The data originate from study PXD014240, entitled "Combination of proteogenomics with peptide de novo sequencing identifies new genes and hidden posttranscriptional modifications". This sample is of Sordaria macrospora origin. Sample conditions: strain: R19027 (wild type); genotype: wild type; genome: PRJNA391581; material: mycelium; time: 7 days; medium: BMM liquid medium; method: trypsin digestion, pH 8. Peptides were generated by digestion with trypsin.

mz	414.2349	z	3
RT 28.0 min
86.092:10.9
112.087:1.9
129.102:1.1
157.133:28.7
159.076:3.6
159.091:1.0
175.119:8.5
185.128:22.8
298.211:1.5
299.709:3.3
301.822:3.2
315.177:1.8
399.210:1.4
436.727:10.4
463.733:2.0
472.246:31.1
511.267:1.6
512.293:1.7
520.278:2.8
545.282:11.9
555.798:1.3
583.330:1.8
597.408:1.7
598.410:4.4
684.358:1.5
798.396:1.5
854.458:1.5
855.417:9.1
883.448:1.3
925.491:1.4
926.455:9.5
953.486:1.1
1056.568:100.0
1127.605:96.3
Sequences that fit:
- IALAGNRPSWR	99%
Mods: none; Mass error: -0.6 ppm; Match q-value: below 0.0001; Taxon: Sordaria macrospora; Precursor neutral mass: 1239.683 Da; Residues the ladder does not order: G5-R7, P8-W10
Assigned peaks:
86.092:10.9 "?"
112.087:1.9 "immonium R-NH3"
129.102:1.1 "?"
157.133:28.7 "a2"
159.076:3.6 "?"
159.091:1.0 "immonium W"
175.119:8.5 "y1"
185.128:22.8 "b2"
298.211:1.5 "b3"
299.709:3.3 "?"
301.822:3.2 "?"
315.177:1.8 "?"
399.210:1.4 "y6-H2O^2"
436.727:10.4 "y7^2"
463.733:2.0 "y8-NH3^2"
472.246:31.1 "y8^2"
511.267:1.6 "?"
512.293:1.7 "?"
520.278:2.8 "y9-NH3^2"
545.282:11.9 "y4"
555.798:1.3 "y10-NH3^2"
583.330:1.8 "?"
597.408:1.7 "?"
598.410:4.4 "?"
684.358:1.5 "y5-NH3"
798.396:1.5 "y6-NH3"
854.458:1.5 "?"
855.417:9.1 "y7-NH3"
883.448:1.3 "?"
925.491:1.4 "?"
926.455:9.5 "y8-NH3"
953.486:1.1 "?"
1056.568:100.0 "y9"
1127.605:96.3 "y10"